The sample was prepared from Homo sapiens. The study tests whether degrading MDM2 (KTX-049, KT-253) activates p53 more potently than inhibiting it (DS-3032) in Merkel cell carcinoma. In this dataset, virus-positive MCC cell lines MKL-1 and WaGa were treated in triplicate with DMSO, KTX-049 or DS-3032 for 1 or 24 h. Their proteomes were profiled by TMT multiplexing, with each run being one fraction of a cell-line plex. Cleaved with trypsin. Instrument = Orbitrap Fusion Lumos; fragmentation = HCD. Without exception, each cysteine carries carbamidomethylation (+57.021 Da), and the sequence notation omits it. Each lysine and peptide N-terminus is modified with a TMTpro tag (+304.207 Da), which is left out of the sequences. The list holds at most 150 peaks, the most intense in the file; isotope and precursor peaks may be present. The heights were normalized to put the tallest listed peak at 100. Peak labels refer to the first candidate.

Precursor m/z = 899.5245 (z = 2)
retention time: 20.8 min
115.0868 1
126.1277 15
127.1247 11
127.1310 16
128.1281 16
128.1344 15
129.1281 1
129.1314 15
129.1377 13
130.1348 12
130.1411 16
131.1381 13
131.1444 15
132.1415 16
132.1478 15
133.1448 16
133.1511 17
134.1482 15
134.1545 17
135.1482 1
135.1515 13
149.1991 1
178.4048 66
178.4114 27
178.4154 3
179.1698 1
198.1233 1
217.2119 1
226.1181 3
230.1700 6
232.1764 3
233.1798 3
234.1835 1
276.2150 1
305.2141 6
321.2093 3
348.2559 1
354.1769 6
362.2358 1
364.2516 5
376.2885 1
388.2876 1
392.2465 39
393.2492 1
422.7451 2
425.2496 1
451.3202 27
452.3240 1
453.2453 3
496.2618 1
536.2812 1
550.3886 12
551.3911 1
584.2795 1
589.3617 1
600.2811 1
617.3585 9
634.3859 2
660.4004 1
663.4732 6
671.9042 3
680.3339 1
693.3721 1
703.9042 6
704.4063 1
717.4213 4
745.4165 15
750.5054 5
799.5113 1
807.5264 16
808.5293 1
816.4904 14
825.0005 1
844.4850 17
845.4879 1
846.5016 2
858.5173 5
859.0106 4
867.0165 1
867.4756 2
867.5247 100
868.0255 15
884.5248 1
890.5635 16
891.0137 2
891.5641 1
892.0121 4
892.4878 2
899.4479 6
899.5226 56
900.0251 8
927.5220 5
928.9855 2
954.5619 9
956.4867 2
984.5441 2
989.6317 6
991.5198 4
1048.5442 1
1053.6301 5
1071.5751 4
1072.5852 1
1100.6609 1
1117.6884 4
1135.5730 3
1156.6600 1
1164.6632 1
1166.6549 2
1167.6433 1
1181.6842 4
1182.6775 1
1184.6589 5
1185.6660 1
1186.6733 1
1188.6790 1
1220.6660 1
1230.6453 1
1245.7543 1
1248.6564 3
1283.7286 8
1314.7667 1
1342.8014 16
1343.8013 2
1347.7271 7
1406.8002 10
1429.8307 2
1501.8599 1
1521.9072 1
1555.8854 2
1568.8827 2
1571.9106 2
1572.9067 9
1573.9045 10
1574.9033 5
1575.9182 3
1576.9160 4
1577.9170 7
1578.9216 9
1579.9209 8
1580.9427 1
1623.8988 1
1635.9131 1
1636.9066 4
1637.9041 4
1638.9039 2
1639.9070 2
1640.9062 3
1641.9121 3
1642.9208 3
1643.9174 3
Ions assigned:
| m/z | ion |
|---|---|
| 126.1277 | reporter |
| 127.1247 | reporter |
| 127.1310 | reporter |
| 128.1281 | reporter |
| 128.1344 | reporter |
| 129.1281 | reporter |
| 129.1314 | reporter |
| 129.1377 | reporter |
| 130.1348 | reporter |
| 130.1411 | reporter |
| 131.1381 | reporter |
| 131.1444 | reporter |
| 132.1415 | reporter |
| 132.1478 | reporter |
| 133.1448 | reporter |
| 133.1511 | reporter |
| 134.1482 | reporter |
| 134.1545 | reporter |
| 135.1482 | reporter |
| 135.1515 | reporter |
| 305.2141 | intact tag |
| 354.1769 | internal PQQ |
| 364.2516 | a1+ |
| 392.2465 | b1+ |
| 393.2492 | b1+ iso1 |
| 451.3202 | y1+ |
| 452.3240 | y1+ iso1 |
| 453.2453 | internal PQQV |
| 550.3886 | y2+ |
| 551.3911 | y2+ iso1 |
| 589.3617 | a3+ |
| 600.2811 | internal PQQVM(ox) |
| 617.3585 | b3+ |
| 663.4732 | y3+ |
| 671.9042 | y10-CH4SO++ |
| 703.9042 | y10++ |
| 704.4063 | y10++ iso1 |
| 717.4213 | a4+ |
| 745.4165 | b4+ |
| 750.5054 | y4+ |
| 807.5264 | y5+ |
| 808.5293 | y5+ iso1 |
| 816.4904 | a5+ |
| 844.4850 | b5+ |
| 845.4879 | b5+ iso1 |
| 867.5247 | prec-CH4SO++ |
| 868.0255 | prec-CH4SO++ iso1 |
| 890.5635 | y6-CH4SO+ |
| 891.0137 | prec-NH3++ |
| 891.5641 | y6-CH4SO+ iso1 |
| 899.5226 | prec++ |
| 900.0251 | prec++ iso1 |
| 927.5220 | b6-CH4SO+ |
| 954.5619 | y6+ |
| 984.5441 | b7-CH4SO+ |
| 989.6317 | y7-CH4SO+ |
| 991.5198 | b6+ |
| 1048.5442 | b7+ |
| 1053.6301 | y7+ |
| 1071.5751 | b8-CH4SO+ |
| 1072.5852 | b8-CH4SO+ iso1 |
| 1117.6884 | y8-CH4SO+ |
| 1135.5730 | b8+ |
| 1164.6632 | y8-NH3+ |
| 1181.6842 | y8+ |
| 1182.6775 | y8+ iso1 |
| 1184.6589 | b9-CH4SO+ |
| 1185.6660 | b9-CH4SO+ iso1 |
| 1186.6733 | b9-CH4SO+ iso2 |
| 1220.6660 | a9+ |
| 1230.6453 | b9-H2O+ |
| 1245.7543 | y9-CH4SO+ |
| 1248.6564 | b9+ |
| 1283.7286 | b10-CH4SO+ |
| 1342.8014 | y10-CH4SO+ |
| 1343.8013 | y10-CH4SO+ iso1 |
| 1347.7271 | b10+ |
| 1406.8002 | y10+ |
Possible identities:
1. SPQQVM(ox)GSLVK: 99%
Monoisotopic mass: 1797.0316 Da | Mass error: +1.6 ppm | Explained intensity: 74% | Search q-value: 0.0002 | Measured neutral mass: 1797.034 Da | Order not shown by the fragments: P2-Q3